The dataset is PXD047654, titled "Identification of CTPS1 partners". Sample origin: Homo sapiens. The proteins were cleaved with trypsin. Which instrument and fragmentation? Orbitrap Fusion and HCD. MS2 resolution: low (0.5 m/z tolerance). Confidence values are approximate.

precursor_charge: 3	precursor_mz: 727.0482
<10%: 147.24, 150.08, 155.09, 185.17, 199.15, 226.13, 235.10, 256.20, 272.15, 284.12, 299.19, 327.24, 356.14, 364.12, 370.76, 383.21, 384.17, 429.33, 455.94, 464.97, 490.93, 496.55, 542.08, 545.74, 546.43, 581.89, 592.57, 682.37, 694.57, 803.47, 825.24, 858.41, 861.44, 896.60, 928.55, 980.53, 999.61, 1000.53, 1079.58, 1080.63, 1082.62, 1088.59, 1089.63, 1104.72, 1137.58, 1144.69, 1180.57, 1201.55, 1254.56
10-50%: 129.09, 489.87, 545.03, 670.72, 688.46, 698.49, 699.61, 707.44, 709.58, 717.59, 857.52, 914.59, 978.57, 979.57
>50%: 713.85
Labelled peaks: y1 +K = 147.24 | y5 = 546.43 | y9 = 978.57 | y9(2+) = 489.87 | y10 +T = 1079.58 | y11 +T = 1180.57 | b3 +KVA = 299.19 | b9 = 857.52 | b9(2+) = 429.33 | b10 +A = 928.55 | b10(2+) = 464.97 | b11 +A = 999.61 | b13 +TT = 1201.55 | y1-18 = 129.09 | b12-18 = 1082.62 | b9 13C = 858.41 | y9 13C = 979.57 | b11 13C = 1000.53 | y10 13C = 1080.63
Leading candidate: KVASVDSAVAATTPTSM[Oxidation]ATVQK [90%]
Modified residues: oxidation on M17; Formula: C91H159N25O34S; Share of listed intensity explained: 27%; Cleavages seen: 8 of 21; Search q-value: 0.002; Source protein: Protein CUSTOS (CUSTOS, Q96C57)